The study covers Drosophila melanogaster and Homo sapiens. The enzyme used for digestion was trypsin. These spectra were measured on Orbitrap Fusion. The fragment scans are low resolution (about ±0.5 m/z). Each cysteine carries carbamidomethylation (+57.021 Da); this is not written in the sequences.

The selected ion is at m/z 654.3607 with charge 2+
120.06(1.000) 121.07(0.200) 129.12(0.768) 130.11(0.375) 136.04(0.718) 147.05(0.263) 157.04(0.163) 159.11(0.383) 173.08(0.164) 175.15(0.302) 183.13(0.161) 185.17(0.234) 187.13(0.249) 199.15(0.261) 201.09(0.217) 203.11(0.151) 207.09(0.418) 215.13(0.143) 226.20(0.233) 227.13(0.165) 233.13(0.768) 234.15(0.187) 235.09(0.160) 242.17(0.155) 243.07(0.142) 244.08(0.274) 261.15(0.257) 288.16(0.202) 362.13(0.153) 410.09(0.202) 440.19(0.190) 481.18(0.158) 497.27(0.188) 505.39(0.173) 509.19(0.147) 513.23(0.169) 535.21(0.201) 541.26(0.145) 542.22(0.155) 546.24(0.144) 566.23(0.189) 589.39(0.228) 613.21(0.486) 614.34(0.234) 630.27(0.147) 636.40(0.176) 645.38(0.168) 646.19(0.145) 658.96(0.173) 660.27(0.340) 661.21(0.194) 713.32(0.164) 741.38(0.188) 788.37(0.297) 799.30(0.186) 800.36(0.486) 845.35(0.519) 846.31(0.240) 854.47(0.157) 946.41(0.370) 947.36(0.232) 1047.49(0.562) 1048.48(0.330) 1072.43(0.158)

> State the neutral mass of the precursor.
1306.707 Da, calculated as (m/z − 1.00728) × 2.

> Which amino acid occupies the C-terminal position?
R (arginine).

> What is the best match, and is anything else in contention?
FLTTGQAGMLLR, 99%

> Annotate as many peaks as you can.
157.04 y1-H2O; 175.15 y1; 233.13 a2; 261.15 b2; 288.16 y2; 362.13 b3; 589.39 y5; 630.27 b6-H2O; 645.38 parent-H2O 2+; 660.27 y6; 661.21 y6 13C; 788.37 y7; 845.35 y8; 846.31 y8 13C; 946.41 y9; 947.36 y9 13C; 1047.49 y10; 1048.48 y10 13C